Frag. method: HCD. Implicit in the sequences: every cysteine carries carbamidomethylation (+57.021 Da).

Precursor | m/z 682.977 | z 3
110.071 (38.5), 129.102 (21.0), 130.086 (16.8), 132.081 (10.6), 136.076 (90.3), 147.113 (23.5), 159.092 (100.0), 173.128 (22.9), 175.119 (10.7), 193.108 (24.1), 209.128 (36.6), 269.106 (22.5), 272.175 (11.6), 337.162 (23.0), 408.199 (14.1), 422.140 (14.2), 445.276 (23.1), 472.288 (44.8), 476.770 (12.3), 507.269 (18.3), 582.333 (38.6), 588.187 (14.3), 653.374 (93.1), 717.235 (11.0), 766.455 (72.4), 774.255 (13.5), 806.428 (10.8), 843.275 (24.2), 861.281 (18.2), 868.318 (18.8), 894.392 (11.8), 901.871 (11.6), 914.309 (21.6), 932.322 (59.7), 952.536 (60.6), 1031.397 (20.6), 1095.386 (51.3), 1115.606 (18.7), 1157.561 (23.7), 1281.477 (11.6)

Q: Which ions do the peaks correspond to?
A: 147.113 [y_1 +K]; 445.276 [y_4 +QAV]; 582.333 [y_5 +H]; 653.374 [y_6 +A]; 766.455 [y_7 +I]; 952.536 [y_8 +W]; 476.770 [y_8^2+]; 1115.606 [y_9 +Y]; 269.106 [b_2 +HM]; 588.187 [b_5 +M[Oxidation]GD]; 717.235 [b_6 +E]; 774.255 [b_7 +G]; 861.281 [b_8 +S]; 932.322 [b_9 +A]; 1095.386 [b_10 +Y]; 1281.477 [b_11 +W]; 129.102 [y_1-H2O]; 130.086 [y_1-NH3]; 843.275 [b_8-H2O]; 422.140 [b_8-H2O^2+]; 914.309 [b_9-H2O]; 337.162 [int(AHQ)]; 408.199 [int(AHQA)]; 110.071 [imm. H]; 136.076 [imm. Y]; 159.092 [imm. W]

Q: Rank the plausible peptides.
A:
* HMM[Oxidation]GDEGSAYWIAHQAVK, confident

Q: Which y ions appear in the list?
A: y1, y4, y5, y6, y7, y8 and y9.